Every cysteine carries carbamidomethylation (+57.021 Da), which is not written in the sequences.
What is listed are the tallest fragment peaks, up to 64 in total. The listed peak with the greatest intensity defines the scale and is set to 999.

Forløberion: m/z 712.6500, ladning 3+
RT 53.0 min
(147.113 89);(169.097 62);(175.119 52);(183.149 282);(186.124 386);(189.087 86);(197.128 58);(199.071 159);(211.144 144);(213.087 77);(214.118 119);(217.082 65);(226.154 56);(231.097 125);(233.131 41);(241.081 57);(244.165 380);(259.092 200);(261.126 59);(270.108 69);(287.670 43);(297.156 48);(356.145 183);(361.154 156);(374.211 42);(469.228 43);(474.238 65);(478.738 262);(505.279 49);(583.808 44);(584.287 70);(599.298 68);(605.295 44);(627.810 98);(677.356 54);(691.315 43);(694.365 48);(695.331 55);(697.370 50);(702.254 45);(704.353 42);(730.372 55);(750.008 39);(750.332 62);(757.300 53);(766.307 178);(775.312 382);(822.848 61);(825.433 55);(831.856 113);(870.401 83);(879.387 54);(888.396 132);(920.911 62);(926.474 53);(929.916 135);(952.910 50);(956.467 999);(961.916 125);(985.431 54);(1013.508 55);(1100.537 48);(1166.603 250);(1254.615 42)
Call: NVM[Oxidation]LLPVGSADDGAHSQNEK with a calcium ion in place of two protons (+37.947 Da); the site is not settled
Posterior probability: 0.40
Next best: -
Observed mass: 2134.928 Da
Interpreted peaks: 147.113 (y1), 186.124 (a2), 214.118 (b2), 297.156 (b3-CH4SO), 361.154 (b3), 374.211 (int. M[Oxidation]LL), 474.238 (b4), 691.315 (precursor-CH4SO 3+), 766.307 (y15-H2O 2+), 775.312 (y15 2+), 822.848 (y16-H2O 2+), 831.856 (y16 2+), 870.401 (y8), 879.387 (y17-H2O 2+), 888.396 (y17 2+), 929.916 (y18-CH4SO 2+), 952.910 (y18-H2O 2+), 961.916 (y18 2+), 985.431 (y9)

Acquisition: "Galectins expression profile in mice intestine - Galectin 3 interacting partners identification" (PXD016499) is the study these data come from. The analysed material came from Mus musculus. The sample: strain: C57BL/6; material: jejunum enterocytes. Proteins were digested with trypsin. Peptide fragmentation: HCD.